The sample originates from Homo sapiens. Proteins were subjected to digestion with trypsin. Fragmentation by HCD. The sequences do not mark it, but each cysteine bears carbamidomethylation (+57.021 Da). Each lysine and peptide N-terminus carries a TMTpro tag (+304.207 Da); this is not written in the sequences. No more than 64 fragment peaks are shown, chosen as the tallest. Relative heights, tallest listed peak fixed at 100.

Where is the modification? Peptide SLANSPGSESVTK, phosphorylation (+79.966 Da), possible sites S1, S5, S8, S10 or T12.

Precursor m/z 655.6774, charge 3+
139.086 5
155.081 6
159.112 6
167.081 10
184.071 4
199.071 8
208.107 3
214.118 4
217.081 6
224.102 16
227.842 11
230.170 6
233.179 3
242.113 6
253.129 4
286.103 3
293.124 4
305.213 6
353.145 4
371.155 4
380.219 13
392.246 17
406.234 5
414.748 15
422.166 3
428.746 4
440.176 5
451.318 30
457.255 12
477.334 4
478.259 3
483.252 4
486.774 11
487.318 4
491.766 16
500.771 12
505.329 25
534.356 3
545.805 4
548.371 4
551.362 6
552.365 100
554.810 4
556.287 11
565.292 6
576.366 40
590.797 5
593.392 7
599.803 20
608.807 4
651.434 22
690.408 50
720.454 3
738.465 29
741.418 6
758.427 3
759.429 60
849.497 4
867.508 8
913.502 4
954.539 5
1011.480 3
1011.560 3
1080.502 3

Agreement with y8++ at 554.810, y6 at 954.539 and y7 at 1011.560 is found for S5 but not for S8. When tested against b2 at 505.329, b3 at 576.366 and b4 at 690.408, the placement at S5 holds and the placement at S1 does not. The signal assigned to y4 at 738.465, y5 at 867.508 and y6 at 954.539 is compatible with S5 and not with S10. S5 is the modified position, so the peptide reads SLANS[+79.9663]PGSESVTK.

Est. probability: 99%
Fragment annotation: y2 552.365, b5-H3PO4 759.429, b4 690.408, b3 576.366, y1 451.318, y4 738.465, b2 505.329, y3 651.434, b1 392.246, internal PGS-H2O 224.102, y5 867.508, internal SE-H2O 199.071, internal PG 155.081, cleaved tag 305.213, internal SE 217.081, internal PGS 242.113, y6 954.539, a3 548.371, y8++ 554.810, a2 477.334, b7-H3PO4 913.502, y8-H2O++ 545.805, b2-H2O 487.318, y5-H2O 849.497, internal PGSE 371.155, y7 1011.560, b7 1011.480, y4-H2O 720.454, y2-H2O 534.356, b8-H2O 1080.502